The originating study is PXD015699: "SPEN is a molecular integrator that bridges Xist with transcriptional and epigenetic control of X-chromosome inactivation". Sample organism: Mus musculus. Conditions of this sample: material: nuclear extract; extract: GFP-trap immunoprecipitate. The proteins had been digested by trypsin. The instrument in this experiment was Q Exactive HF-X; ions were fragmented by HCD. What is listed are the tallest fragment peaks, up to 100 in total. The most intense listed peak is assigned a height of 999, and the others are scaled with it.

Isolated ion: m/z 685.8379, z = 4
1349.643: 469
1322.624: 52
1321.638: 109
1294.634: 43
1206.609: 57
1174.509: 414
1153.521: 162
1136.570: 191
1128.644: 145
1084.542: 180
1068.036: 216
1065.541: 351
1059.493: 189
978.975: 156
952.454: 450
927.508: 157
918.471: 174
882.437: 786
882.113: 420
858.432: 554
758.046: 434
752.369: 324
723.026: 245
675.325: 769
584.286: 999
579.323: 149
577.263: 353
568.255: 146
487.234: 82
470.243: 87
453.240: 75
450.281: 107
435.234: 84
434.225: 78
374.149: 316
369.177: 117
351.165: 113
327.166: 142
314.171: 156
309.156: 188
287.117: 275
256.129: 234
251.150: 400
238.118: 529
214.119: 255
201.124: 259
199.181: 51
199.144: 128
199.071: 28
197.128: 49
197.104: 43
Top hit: LHMAQHYQSGPVPGTAIN[Ammonia-loss]GTLPLSHM
Assignment confidence: 35%
Observed mass: 2739.322 Da
What each peak is:
197.128 PV internal
201.124 LS internal
238.118 PGT-H2O internal
251.150 b2
256.129 PGT internal
287.117 y2
327.166 PGTA internal
351.165 b6-NH3++
369.177 IN[Ammonia-loss]GT internal
374.149 y3
435.234 PLSH internal
487.234 y4
568.255 b10-H2O++
577.263 b10++
584.286 y5
675.325 b12++
752.369 b14++
952.454 y9
1065.541 y10
1136.570 y11
1153.521 b10
1294.634 y13
1349.643 b12